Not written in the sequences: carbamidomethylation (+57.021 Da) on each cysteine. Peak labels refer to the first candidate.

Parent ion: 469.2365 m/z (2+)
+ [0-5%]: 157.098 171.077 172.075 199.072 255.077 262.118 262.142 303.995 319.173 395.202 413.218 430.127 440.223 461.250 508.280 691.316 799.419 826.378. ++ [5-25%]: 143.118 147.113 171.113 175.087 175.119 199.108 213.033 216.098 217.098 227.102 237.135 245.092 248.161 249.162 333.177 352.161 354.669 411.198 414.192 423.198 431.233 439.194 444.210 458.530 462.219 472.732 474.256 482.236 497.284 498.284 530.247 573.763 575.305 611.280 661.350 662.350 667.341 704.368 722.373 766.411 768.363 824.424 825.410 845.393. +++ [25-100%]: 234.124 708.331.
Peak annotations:
ion	m/z
y1	147.113
y2	262.142
y3	333.177
y4	462.219
y5	575.305
y6	722.373
b2	216.098
y4-H2O	444.210
y6-H2O	704.368
b2-NH3	199.072
ID: TNFIEADK
Estimated probability: 99%
Not ruled out: -
PTMs: none; Formula: C41H64N10O15; Theoretical neutral mass: 936.4553 Da; Precursor error: +3.4 ppm; Intensity explained: 16%; Backbone bonds with an ion: 6 of 7; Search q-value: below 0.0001; From protein: Brefeldin A-inhibited guanine nucleotide-exchange protein 1 (ARFGEF1, O46382); Protein positions: 72-79; Measured neutral mass: 936.458 Da; Order not fixed by the main ion series: T1-N2
Probable co-eluting peptide: NFSDVHPEYGSR (3+, m/z 469.88): y1 175.119, b2 262.118, y3 319.173, y4 482.236, y5 611.280, y6 708.331, y7 845.393

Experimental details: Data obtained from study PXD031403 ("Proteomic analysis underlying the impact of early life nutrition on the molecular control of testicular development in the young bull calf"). In terms of species, the sample is from Bos taurus. Digested with trypsin. Instrument: Q Exactive; fragmentation: HCD.